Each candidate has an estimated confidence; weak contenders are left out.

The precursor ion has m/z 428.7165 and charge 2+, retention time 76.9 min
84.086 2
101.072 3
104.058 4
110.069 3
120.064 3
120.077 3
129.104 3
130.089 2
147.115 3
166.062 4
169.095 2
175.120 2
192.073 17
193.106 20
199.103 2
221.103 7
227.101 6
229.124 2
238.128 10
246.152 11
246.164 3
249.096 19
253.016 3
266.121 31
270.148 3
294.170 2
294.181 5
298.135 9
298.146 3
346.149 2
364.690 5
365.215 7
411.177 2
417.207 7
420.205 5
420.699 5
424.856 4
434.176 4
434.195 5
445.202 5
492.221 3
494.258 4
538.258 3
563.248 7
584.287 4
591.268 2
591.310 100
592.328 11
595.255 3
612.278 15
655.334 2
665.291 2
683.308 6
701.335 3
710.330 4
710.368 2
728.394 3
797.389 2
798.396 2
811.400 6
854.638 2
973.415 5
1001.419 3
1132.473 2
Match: (cam)-AHPEAFK (prob. 0.80)
Assigned peaks: 147.12 is y1; 294.18 is y2; 365.22 is y3; 494.26 is y4; 591.31 is y5; 364.69 is y6 2+; 266.12 is b2; 492.22 is b4; 563.25 is b5; 710.33 is b6; 710.37 is y6-H2O; 101.07 is a1; 238.13 is a2; 420.21 is precursor-NH3 2+; 227.10 is int. PE; 110.07 is immonium H

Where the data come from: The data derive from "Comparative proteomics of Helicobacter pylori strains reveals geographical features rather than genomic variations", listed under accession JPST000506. Sample details: organism: Helicobacter pylori. Digested with trypsin.